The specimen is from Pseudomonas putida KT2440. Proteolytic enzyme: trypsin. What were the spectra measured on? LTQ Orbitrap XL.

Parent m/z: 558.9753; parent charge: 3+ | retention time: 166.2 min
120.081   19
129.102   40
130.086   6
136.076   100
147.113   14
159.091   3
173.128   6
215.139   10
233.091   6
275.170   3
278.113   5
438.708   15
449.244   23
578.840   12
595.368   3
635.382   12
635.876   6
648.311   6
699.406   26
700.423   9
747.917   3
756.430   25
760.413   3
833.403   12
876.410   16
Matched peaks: 147.113 y1; 275.170 y3; 578.840 y10²⁺; 635.382 y11²⁺; 699.406 y12²⁺; 756.430 y13²⁺; 278.113 b2; 129.102 y1-H2O; 130.086 y1-NH3; 747.917 y13-NH3²⁺; 136.076 Y immonium
Possible peptides:
1. YNQLLRIEEQLGAK (confidence 0.90)
Formula: C74H123N21O23
Calculated monoisotopic mass: 1673.9101 Da
Precursor mass error: -3.6 ppm
Matched intensity: 65%
Bond coverage: 6 of 13
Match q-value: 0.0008
Measured neutral mass: 1673.904 Da